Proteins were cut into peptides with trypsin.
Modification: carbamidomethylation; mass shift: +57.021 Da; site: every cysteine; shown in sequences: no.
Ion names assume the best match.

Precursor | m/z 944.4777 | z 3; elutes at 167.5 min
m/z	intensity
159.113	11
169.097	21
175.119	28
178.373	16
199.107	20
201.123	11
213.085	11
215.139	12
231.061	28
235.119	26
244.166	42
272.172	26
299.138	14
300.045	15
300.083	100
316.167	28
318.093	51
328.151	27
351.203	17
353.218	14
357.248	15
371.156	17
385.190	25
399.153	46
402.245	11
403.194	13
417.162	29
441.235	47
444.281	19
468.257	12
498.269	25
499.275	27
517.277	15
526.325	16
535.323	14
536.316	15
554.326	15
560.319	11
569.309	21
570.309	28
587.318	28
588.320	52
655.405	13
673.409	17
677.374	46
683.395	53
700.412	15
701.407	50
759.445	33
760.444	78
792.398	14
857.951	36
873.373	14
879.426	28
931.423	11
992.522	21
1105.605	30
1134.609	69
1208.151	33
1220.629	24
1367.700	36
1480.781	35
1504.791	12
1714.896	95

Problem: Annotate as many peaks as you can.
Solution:
m/z 300.08: b_3-H2O
m/z 1714.90: y_15
m/z 1134.61: y_20++
m/z 318.09: b_3
m/z 441.24: int(PTEL)
m/z 677.37: y_6
m/z 399.15: b_4-H2O
m/z 857.95: y_15++
m/z 1367.70: y_12
m/z 1480.78: y_13
m/z 1208.15: y_21++
m/z 1105.61: y_10
m/z 417.16: b_4
m/z 879.43: y_8
m/z 175.12: y_1
m/z 231.06: b_2
m/z 328.15: int(PTE)
m/z 235.12: int(PH)
m/z 1220.63: y_11
m/z 992.52: y_9
m/z 199.11: int(PT)
m/z 792.40: y_7
m/z 873.37: b_8-H2O
m/z 402.25: y_4
m/z 201.12: int(LS)

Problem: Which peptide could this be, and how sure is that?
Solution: DDSVFPTELLPHLFDLLSDQFGAVR
Confidence: firm